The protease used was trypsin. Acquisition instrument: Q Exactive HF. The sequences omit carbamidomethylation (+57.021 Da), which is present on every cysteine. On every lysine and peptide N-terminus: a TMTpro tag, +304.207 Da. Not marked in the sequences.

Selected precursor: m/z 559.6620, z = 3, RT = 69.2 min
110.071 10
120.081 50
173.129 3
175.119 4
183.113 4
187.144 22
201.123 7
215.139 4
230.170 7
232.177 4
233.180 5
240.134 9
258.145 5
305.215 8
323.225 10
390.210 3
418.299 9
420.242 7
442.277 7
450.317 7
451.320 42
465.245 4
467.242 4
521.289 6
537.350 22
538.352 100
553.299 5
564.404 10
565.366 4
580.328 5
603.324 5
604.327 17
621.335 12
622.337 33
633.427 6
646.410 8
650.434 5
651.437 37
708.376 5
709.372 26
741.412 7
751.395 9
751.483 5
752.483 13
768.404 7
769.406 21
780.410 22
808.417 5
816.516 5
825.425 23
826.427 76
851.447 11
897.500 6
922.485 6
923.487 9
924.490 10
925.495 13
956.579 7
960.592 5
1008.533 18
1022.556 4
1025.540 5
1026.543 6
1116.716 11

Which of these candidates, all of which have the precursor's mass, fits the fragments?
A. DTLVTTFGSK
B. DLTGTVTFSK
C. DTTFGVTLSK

C, i.e. DTTFGVTLSK.

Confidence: 99%
Marked peaks:
120.081,immonium F
173.129,VT-CO internal
183.113,VT-H2O internal
187.144,TL-CO internal
201.123,VT internal
215.139,TL internal
240.134,GVT-H2O internal
258.145,GVT internal
305.215,whole tag
420.242,b1
451.320,y1
521.289,b2
538.352,y2
604.327,b3-H2O
622.337,b3
633.427,y3-H2O
651.437,y3
741.412,a4
751.395,b4-H2O
752.483,y4
769.406,b4
808.417,b5-H2O
826.427,b5
897.500,a6
925.495,b6
1008.533,b7-H2O
1026.543,b7